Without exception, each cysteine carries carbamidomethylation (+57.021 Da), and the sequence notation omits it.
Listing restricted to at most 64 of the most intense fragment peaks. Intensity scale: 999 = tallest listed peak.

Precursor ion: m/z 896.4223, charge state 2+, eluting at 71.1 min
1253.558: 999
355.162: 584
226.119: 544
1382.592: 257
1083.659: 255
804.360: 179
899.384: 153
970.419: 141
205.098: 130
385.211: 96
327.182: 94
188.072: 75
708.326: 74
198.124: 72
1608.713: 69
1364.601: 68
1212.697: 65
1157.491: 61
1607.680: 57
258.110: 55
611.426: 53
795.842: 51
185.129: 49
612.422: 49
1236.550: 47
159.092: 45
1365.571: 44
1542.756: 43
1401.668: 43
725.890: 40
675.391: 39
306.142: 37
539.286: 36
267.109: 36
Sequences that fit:
1. LAPQEPWASAENIGTW with a sodium ion in place of a proton (+21.982 Da); the site is not settled, probability 40%
Neutral mass: 1790.830 Da
Peak assignments:
205.098 y1+
306.142 y2+
899.384 y8+
970.419 y9+
1253.558 y11+
1382.592 y12+
1607.680 y14+
185.129 b2+
539.286 b5+
1236.550 y11-NH3+
1364.601 y12-H2O+
1365.571 y12-NH3+
198.124 internal-PQ-CO
226.119 internal-PQ
258.110 internal-QE
355.162 internal-PQE
159.092 immonium W

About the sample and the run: Origin (species): Brucella abortus. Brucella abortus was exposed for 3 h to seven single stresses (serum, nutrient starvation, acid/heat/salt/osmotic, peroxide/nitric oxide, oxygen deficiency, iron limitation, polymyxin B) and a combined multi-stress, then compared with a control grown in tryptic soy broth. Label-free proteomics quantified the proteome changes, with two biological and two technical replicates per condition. The sample: strain: 104-M; material: cells. Enzymatic digestion was performed using trypsin. The mass spectrometer used for acquisition was Q Exactive.